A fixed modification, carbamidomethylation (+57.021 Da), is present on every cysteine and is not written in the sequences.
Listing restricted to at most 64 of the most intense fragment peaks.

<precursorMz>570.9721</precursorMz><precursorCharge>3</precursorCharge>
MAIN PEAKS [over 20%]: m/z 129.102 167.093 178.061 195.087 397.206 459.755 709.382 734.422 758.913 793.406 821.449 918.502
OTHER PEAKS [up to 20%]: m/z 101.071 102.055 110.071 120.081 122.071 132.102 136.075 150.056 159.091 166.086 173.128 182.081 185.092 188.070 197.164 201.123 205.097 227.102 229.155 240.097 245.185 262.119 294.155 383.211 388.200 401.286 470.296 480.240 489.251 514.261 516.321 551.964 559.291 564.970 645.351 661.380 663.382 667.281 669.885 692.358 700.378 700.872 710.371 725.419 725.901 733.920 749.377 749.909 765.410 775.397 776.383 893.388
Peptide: GHVQRGGTPSAFDRIL 99%
Error: -1.0 ppm
Bond coverage: 12 of 15
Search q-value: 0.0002
Residues whose order the peaks leave open: R5-G7, F12-D13
Identified fragments: 758.913 -> y14++, 195.087 -> b2, 709.382 -> y13++, 459.755 -> y8++, 821.449 -> y7, 734.422 -> y6, 918.502 -> y8, 167.093 -> a2, 397.206 -> b8++, 793.406 -> b8, 120.081 -> imm F, 663.382 -> y5, 110.071 -> imm H, 132.102 -> y1, 294.155 -> b3, 551.964 -> y15+++, 101.071 -> imm Q, 765.410 -> a8, 401.286 -> y3, 564.970 -> parent-H2O+++, 775.397 -> b8-H2O, 749.909 -> y14-H2O++, 245.185 -> y2, 489.251 -> b10++, 700.872 -> y13-NH3++, 700.378 -> y13-H2O++, 692.358 -> b7, 185.092 -> internal-PS, 388.200 -> b8-H2O++, 645.351 -> y12++, 776.383 -> b8-NH3, 480.240 -> b10-H2O++

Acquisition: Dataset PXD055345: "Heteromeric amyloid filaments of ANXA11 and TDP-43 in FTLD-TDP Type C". Taxonomy: Homo sapiens. Conditions of this sample: material: prefrontal cortex, sarkosyl-insoluble filament extract; clinical group: FTLD-TDP type C; extract: sarkosyl-insoluble, chymotrypsin digest; fraction: 1. The proteins were cleaved with chymotrypsin. Instrument: Q Exactive Plus; fragmentation: HCD.